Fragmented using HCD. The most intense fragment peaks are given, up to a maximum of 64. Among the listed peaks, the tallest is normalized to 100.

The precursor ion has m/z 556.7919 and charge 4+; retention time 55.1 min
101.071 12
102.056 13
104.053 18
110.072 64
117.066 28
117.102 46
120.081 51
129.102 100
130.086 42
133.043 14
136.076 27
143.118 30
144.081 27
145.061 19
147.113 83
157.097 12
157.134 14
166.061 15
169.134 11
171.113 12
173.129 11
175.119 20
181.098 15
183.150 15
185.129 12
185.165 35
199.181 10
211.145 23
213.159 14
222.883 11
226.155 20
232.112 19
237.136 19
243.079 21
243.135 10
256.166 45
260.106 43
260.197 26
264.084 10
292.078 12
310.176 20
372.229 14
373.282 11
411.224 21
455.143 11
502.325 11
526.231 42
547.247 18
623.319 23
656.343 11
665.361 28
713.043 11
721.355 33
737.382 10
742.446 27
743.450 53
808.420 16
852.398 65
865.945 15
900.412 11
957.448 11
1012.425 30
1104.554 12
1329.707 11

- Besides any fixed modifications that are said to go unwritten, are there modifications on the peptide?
  Yes: carbamidomethylation on C14.

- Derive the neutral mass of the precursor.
  Neutral mass = 4 × (m/z − 1.00728) = 2223.138 Da.

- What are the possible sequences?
  SGIVHMQAAPKEEC[Carbamidomethyl]ALEIIK
Confidence in the match: 0.99

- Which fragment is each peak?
  147.113 [y1+ +K], 260.197 [y2+ +I], 373.282 [y3+ +I], 502.325 [y4+ +E], 1104.554 [y9+], 1329.707 [y11+ +PK], 665.361 [y11++], 865.945 [y15++], 623.319 [y16+++ +H], 656.343 [y17+++ +V], 713.043 [y19+++ +GI], 145.061 [b2+ +SG], 129.102 [y1-H2O+], 130.086 [y1-NH3+], 117.066 [a2+], 101.071 [imm. Q], 102.056 [imm. E], 104.053 [imm. M], 110.072 [imm. H], 133.043 [imm. C(cam)]

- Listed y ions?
  y1, y2, y3, y4, y9, y11, y15, y16, y17 and y19.